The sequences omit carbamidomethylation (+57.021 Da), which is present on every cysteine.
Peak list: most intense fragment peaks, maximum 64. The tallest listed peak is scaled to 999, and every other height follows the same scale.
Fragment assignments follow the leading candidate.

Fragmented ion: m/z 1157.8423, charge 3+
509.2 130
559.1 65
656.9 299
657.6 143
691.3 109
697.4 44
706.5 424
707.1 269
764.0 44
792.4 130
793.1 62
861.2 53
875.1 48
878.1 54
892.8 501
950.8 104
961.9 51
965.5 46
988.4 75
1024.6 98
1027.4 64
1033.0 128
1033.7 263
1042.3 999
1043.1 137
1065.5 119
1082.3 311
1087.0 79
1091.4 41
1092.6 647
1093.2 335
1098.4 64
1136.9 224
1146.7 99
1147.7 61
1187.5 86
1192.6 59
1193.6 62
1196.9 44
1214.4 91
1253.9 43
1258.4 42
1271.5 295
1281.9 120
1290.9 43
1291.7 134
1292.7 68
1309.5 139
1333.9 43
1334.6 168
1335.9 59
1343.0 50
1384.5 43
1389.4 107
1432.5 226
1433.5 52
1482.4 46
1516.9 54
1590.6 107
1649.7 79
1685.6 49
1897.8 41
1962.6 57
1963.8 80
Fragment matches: 509.2 -> y(10)++ | 656.9 -> y(13)++ or y(20)-H3PO4+++ | 691.3 -> y(7) | 706.5 -> y(14)++ | 707.1 -> b(6) | 792.4 -> y(16)++ | 892.8 -> y(18)++ | 1024.6 -> y(20)-H2O++ | 1033.0 -> y(21)-H3PO4++ | 1033.7 -> y(20)++ | 1082.3 -> y(21)++ | 1092.6 -> y(31)+++ | 1187.5 -> y(23)-NH3++ or y(23)-H2O++ | 1309.5 -> b(12) | 1334.6 -> y(27)-H3PO4++ | 1432.5 -> y(28)++ | 1590.6 -> b(15)-H3PO4 | 1962.6 -> b(19)-H3PO4 | 1963.8 -> b(19)-H3PO4 iso1
Best match: VPM(ox)S(ph)PVGSDDEVPS(ph)DAEGDVPVVGIRPSGGAFR
Match confidence: 0.75
Other possibilities: VPM(ox)S(ph)PVGS(ph)DDEVPSDAEGDVPVVGIRPSGGAFR, 0.10; another sequence or form, 0.15

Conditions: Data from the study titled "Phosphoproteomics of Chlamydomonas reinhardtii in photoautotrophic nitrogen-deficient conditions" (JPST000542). Sample details: organism: Chlamydomonas reinhardtii; material: cells; medium: photoautotrophic, nitrogen-deficient, air with 5% CO2. Digestion enzyme: trypsin. The measurements were made on LTQ Orbitrap. Low-resolution MS/MS; allow 0.5 m/z on fragment masses.